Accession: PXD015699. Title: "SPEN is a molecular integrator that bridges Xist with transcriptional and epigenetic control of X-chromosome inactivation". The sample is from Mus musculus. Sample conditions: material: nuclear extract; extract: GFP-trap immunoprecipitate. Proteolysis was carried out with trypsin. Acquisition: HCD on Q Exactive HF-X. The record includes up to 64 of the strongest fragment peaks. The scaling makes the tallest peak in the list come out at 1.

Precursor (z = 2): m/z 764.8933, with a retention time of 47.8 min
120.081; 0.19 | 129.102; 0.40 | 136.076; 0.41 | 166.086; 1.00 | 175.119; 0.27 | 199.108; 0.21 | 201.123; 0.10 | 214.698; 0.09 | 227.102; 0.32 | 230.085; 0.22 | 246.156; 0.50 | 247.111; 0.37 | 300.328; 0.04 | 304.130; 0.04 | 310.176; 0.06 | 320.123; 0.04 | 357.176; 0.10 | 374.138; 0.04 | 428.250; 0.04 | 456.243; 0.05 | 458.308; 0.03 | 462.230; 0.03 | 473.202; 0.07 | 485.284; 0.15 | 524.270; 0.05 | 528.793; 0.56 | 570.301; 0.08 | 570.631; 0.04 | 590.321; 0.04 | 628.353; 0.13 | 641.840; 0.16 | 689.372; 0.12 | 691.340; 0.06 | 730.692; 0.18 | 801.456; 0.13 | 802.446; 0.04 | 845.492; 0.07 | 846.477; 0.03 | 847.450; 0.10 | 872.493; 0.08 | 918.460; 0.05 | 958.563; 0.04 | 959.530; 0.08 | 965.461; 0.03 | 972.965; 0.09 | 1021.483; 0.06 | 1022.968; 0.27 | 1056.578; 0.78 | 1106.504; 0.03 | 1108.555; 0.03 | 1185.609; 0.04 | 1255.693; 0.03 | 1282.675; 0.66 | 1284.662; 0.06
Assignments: 1056.58 -> y11, 1282.68 -> y13, 528.79 -> y11^2, 247.11 -> b2, 175.12 -> y1, 641.84 -> y13^2, 801.46 -> y8, 959.53 -> y10, 872.49 -> y9, 473.20 -> b4, 374.14 -> int. M[+15.9949]PE, 458.31 -> y4
Call: VM[+15.9949]PEPSAGSAQGLLR
Assignment confidence: firm
Chemical formula: C64H109N19O22S; Calculated mass: 1527.7715 Da; Precursor error: +0.3 ppm; Bonds covered: 7 of 14; From protein: Transcriptional repressor p66 alpha (Gatad2a, Q8CHY6); Location: 46-60